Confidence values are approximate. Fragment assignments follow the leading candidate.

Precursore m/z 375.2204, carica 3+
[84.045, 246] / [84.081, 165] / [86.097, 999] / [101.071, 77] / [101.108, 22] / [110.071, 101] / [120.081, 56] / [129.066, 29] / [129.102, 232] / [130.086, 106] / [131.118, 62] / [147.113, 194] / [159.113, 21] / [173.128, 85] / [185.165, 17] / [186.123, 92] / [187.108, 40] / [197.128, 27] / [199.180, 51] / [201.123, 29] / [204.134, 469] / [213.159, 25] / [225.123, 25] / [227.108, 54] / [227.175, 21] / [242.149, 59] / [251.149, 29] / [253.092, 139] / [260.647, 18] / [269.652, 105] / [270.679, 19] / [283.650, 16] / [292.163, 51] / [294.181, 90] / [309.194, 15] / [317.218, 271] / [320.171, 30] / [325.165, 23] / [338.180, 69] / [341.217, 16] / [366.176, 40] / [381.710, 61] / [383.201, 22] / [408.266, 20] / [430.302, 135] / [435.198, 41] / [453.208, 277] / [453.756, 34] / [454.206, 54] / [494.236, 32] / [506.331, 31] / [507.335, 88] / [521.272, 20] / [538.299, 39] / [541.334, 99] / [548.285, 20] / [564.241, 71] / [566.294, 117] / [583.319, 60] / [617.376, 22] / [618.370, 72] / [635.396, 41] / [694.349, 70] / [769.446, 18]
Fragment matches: 147.113 = y1 +K | 204.134 = y2 +G | 317.218 = y3 +L | 159.113 = y3(2+) | 430.302 = y4 +L | 201.123 = b2 +SL | 338.180 = b3 +H | 453.208 = b4 +D | 227.108 = b4(2+) | 566.294 = b5 +L | 283.650 = b5(2+) | 694.349 = b6 +Q | 129.102 = y1-H2O | 130.086 = y1-NH3 | 186.123 = y2-H2O | 187.108 = y2-NH3 | 541.334 = y5-NH3 | 769.446 = y7-NH3 | 453.756 = y8-NH3(2+) | 320.171 = b3-H2O | 435.198 = b4-H2O | 548.285 = b5-H2O | 173.128 = a2 | 538.299 = a5 | 199.180 = int LL-CO | 227.175 = int LL | 242.149 = int LQ | 251.149 = int LH | 253.092 = int HD | 366.176 = int LHD | 494.236 = int HDLQ | 84.045 = immonium Q-NH3 | 84.081 = immonium K-NH3 | 86.097 = immonium L/I | 101.071 = immonium Q | 101.108 = immonium K | 110.071 = immonium H
Suggested sequence: SLHDLQLLGK, 99%
Chemical formula: C50H86N14O15; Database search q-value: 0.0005; Protein: Apolipoprotein B-100 (APOB, P04114); Location: 788-797; Taxon: Homo sapiens; Measured neutral mass: 1122.639 Da; Termini: one end was not made by the enzyme

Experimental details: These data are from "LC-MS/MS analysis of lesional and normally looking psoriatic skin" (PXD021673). The sample material stems from Homo sapiens. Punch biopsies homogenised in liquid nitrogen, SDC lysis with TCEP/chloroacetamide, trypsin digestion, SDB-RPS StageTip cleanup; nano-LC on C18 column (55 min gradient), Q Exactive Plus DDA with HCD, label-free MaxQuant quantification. Recorded for this sample: material: healthy skin; clinical group: healthy volunteer. The peptides result from digestion with trypsin. Tandem mass spectra were obtained by HCD.